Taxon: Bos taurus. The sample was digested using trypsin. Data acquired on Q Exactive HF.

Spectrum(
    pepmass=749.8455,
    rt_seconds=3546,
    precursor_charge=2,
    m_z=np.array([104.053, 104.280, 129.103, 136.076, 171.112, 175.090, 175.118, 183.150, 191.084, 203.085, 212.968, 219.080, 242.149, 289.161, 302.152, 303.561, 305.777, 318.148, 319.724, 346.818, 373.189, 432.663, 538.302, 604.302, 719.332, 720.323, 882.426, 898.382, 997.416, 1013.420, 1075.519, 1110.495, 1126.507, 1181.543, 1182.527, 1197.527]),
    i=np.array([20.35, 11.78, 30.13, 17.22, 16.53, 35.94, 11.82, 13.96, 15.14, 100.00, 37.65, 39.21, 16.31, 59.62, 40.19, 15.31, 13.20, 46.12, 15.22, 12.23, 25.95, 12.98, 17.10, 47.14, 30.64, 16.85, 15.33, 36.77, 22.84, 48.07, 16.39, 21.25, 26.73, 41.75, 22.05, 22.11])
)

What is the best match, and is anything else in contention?
M(+15.99)AVALDYDSIDNR (very high, 99%)

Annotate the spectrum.
- 175.118: y1+
- 289.161: y2+
- 604.302: y5+
- 719.332: y6+
- 997.416: y8+
- 1110.495: y9+
- 1181.543: y10+
- 219.080: b2+
- 318.148: b3+
- 191.084: a2+
- 242.149: internal AVA
- 104.053: Imm-M
- 136.076: Imm-Y